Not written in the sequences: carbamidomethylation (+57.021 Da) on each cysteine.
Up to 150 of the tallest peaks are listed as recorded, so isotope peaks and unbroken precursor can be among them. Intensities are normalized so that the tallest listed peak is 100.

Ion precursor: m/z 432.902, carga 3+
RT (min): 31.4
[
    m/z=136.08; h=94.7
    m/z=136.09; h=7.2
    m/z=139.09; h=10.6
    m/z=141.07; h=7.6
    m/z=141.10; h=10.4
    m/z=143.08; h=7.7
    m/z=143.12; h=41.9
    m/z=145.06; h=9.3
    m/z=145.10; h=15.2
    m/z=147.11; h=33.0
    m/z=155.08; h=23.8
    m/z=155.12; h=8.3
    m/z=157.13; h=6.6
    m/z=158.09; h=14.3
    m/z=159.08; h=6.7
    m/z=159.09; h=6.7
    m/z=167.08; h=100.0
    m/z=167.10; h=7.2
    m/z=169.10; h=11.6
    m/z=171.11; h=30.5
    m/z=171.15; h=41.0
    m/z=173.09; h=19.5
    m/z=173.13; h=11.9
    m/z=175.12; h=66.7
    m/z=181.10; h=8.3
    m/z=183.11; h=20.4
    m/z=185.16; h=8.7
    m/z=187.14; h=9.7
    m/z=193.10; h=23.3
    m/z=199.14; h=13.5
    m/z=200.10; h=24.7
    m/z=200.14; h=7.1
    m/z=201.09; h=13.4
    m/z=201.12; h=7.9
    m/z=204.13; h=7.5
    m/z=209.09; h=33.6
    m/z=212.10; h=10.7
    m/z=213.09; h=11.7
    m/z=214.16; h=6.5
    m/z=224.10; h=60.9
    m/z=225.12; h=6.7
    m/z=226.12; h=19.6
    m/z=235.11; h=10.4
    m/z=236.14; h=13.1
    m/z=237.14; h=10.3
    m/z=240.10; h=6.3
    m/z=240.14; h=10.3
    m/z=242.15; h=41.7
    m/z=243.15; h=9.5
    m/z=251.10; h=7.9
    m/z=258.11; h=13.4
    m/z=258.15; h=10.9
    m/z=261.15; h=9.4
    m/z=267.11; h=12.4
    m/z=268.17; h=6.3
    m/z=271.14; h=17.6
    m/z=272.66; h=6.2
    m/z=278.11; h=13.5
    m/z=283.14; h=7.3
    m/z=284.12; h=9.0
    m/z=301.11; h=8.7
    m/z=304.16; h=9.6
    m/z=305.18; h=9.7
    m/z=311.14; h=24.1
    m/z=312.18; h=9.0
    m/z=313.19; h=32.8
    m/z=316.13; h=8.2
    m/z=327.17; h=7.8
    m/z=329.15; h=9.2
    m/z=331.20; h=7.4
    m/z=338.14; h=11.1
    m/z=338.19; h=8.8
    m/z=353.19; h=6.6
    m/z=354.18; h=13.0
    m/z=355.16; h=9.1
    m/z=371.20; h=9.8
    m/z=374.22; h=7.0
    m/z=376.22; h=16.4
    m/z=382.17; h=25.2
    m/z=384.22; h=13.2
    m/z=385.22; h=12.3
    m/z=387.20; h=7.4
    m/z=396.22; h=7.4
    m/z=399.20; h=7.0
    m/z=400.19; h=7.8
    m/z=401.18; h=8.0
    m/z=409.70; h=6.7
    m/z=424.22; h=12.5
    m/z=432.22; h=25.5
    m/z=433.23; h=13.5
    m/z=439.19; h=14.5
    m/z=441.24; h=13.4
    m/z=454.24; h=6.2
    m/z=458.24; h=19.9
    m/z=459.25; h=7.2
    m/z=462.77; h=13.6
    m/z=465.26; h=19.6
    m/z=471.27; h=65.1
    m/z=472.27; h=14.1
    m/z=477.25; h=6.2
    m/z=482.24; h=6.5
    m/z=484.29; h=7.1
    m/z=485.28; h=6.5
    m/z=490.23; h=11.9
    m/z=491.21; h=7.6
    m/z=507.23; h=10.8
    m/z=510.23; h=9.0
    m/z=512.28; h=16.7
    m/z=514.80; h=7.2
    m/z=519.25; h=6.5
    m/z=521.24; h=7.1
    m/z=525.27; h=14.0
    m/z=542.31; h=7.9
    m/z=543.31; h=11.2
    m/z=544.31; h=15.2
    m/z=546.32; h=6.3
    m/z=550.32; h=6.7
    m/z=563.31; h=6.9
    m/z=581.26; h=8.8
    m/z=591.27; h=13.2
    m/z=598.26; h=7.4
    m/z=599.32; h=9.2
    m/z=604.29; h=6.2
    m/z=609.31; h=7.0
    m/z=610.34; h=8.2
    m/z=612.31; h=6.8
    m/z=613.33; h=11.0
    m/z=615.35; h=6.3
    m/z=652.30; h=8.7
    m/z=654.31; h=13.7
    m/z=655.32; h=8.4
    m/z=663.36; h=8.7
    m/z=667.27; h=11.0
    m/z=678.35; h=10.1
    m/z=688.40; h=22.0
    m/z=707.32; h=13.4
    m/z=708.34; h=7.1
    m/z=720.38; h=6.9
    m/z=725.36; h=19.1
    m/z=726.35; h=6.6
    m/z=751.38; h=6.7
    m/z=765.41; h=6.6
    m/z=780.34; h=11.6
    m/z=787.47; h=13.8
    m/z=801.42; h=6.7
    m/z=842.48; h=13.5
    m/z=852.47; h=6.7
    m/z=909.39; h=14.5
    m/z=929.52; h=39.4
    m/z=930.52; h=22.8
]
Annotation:
m/z 147.11: y1
m/z 305.18: y3
m/z 376.22: y4
m/z 546.32: y6
m/z 688.40: y8
m/z 787.47: y9
m/z 462.77: y10++
m/z 613.33: y13++
m/z 173.09: b2
m/z 510.23: b5
m/z 609.31: b6
m/z 751.38: b8
m/z 200.14: y2-H2O
m/z 201.12: y2-NH3
m/z 155.08: b2-H2O
m/z 226.12: b3-H2O
m/z 355.16: b4-H2O
m/z 145.10: a2
m/z 482.24: a5
ID: ATAEHVAAAVASAK
Certainty: fairly high, 90%
Mods: none | Elemental formula: C55H93N17O19 | Explained intensity: 12% | Cleavages seen: 9 of 13 | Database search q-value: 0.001 | Protein: Betaine aldehyde dehydrogenase, NAD-dependent (betB, Q1LEY1) | Species: Cupriavidus metallidurans | Termini: one end was not made by the enzyme | Residues the ladder does not order: A3-E4, A9-V10, S12-A13

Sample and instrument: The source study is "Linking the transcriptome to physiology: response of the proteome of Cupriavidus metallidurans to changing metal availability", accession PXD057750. organism=Cupriavidus metallidurans CH34. Experimental condition: medium: Tris-buffered mineral salt medium with sodium gluconate. Digestion enzyme: trypsin. For these measurements the instrument was Orbitrap Exploris 480 and fragmentation was done by HCD.